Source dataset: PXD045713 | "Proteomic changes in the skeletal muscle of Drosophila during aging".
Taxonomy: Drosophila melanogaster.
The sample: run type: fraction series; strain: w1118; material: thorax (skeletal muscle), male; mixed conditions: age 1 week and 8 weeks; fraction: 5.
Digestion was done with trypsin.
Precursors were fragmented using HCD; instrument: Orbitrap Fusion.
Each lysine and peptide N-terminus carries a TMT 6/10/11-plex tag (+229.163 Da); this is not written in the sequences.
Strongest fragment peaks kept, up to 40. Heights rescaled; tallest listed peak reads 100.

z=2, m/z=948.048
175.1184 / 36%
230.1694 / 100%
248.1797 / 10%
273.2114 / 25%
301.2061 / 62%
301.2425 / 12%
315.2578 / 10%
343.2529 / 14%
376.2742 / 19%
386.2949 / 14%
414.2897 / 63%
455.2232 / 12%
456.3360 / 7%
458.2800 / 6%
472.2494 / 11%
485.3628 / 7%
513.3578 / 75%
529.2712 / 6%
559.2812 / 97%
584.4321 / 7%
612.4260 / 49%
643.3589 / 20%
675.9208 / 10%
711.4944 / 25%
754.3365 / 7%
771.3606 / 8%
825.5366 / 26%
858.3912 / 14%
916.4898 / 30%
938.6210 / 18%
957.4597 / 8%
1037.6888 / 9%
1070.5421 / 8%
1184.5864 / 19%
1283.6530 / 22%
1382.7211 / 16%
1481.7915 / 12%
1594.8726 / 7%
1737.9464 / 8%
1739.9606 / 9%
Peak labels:
175.1184: y1
230.1694: intact tag
273.2114: a1
301.2061: b1
386.2949: a2
414.2897: b2
455.2232: y4-NH3
472.2494: y4
485.3628: a3
513.3578: b3
559.2812: y5
584.4321: a4
612.4260: b4
711.4944: b5
754.3365: y7-NH3
771.3606: y7
825.5366: b6
858.3912: y8
938.6210: b7
957.4597: y9
1037.6888: b8
1070.5421: y10
1184.5864: y11
1283.6530: y12
1382.7211: y13
1481.7915: y14
1594.8726: y15
Proposed sequence: AIVVVNLVSPDSPAER
P(correct): 0.90
Modifications: only the fixed ones
Elemental formula: C81[13C]4H144N21[15N]O26
Share of listed intensity explained: 83%
Bond coverage: 12 of 15
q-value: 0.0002
Protein: 26S proteasome non-ATPase regulatory subunit 9 (CG9588, Q9VFS8)
Location: 127-142
Protein's organism: Drosophila melanogaster
Precursor neutral mass: 1894.081 Da
Residues whose order the peaks leave open: P10-D11, P13-E15